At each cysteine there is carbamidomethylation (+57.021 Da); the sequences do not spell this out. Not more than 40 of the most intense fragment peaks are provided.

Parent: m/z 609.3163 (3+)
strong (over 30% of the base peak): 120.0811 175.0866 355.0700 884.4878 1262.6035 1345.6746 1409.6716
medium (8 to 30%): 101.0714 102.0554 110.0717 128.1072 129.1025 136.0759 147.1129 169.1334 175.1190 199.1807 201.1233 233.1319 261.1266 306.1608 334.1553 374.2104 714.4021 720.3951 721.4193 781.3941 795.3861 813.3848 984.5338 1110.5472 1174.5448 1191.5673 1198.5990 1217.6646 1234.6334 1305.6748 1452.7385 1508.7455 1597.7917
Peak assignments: 175.1190 y1 +R; 714.4021 y6; 984.5338 y9 +GNV; 1234.6334 y11 +SY; 1305.6748 y12 +A; 1452.7385 y13 +F; 261.1266 b2 +M(ox)L; 374.2104 b3 +I; 233.1319 a2; 110.0717 H immonium; 120.0811 F immonium; 136.0759 Y immonium
Putative peptide: M(ox)LIFASYGNVFHAIAR, 90%
Molecular formula: C85H128N22O21S
Monoisotopic mass: 1824.9345 Da
Error: -4.1 ppm
Matched intensity: 32%
Bonds covered: 7 of 15
Precursor neutral mass: 1824.927 Da
Order taken from the database: M1-L2, S6-Y7, G8-V10, F11-A15

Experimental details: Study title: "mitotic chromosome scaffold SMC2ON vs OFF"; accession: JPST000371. Taxonomy: Gallus gallus. Mitotic chromosome scaffolds isolated from SILAC-labelled cells with SMC2 on or off, mixed, digested and analysed by LC-MS/MS with HCD on an LTQ Orbitrap Velos. Conditions of this sample: material: mitotic chromosome scaffold; silac mix: SMC2 on versus SMC2 off. The enzyme used for digestion was trypsin. Run on LTQ Orbitrap Velos.